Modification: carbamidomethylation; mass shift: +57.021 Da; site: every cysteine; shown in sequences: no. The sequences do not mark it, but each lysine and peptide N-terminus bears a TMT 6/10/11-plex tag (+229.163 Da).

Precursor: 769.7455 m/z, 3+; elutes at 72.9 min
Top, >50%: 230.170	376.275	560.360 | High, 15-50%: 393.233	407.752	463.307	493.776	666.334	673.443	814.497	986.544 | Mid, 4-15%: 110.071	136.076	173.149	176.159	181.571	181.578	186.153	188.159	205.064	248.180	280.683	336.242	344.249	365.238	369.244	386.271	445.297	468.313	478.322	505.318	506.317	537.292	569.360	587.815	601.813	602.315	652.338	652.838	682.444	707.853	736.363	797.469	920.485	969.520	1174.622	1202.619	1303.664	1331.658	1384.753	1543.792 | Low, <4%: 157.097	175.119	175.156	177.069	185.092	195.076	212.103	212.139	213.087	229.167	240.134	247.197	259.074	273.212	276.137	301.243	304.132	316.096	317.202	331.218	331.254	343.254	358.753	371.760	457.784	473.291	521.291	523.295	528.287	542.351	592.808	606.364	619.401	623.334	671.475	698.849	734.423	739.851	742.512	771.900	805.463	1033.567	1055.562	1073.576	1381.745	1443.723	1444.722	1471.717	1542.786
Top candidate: RVTLDGDSEEM(ox)GVIPSK
Chance of being right: 99%
Calculated mass: 2306.2194 Da
Intensity explained: 68%
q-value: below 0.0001
Protein match: Disks large homolog 2 (Dlg2, Q91XM9)
Protein positions: 583-599
Measured neutral mass: 2306.215 Da
Peak annotations: 560.36 (y3+); 230.17 (whole tag); 376.28 (y1+); 463.31 (y2+); 407.75 (b5++); 814.50 (b5+); 493.78 (b7++); 673.44 (y4+); 666.33 (b10++); 986.54 (b7+); 602.32 (b9++ isotope); 601.81 (b9++); 797.47 (b5-NH3+); 280.68 (y3++); 1202.62 (b9+); 1331.66 (b10+); 1174.62 (a9+); 969.52 (b7-NH3+); 1303.66 (y10-H2O+); 569.36 (b3-NH3+); 468.31 (b2-NH3+); 682.44 (b4-NH3+); 537.29 (b8++); 652.84 (y10-NH3++); 652.34 (y10-H2O++); 445.30 (y2-H2O+); 386.27 (b1+); 205.06 (internal M(ox)G); 592.81 (b9-H2O++); 542.35 (y3-H2O+); 739.85 (b11++); 1471.72 (b12-CH4SO+); 1073.58 (b8+); 528.29 (b8-H2O++); 157.10 (internal GV); 185.09 (internal PS); 177.07 (internal M(ox)G-CO); 304.13 (internal M(ox)GV); 1055.56 (b8-H2O+)
Apparently also in the isolation window: YLIGEQTEK (2+, m/z 769.94): 505.32 (y2+); 506.32 (b2+); 606.36 (y3+); 619.40 (b3+); 734.42 (y4+); 805.46 (b5+); 920.49 (y6+); 1033.57 (y7+)

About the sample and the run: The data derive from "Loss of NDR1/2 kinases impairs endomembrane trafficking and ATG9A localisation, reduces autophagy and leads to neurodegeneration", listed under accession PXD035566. The sample derives from Mus musculus. Experimental condition: strain: C57BL/6J background; material: hippocampus; time: postnatal day 20; extract: total proteome (phospho-enrichment flow-through), high-pH reversed-phase fraction; tmt mix: 5 control and 5 Ndr1/2 double knockout hippocampi; fraction: high-pH fraction 4. Enzyme: trypsin. Fragmentation was carried out by HCD, with Orbitrap Eclipse as the instrument.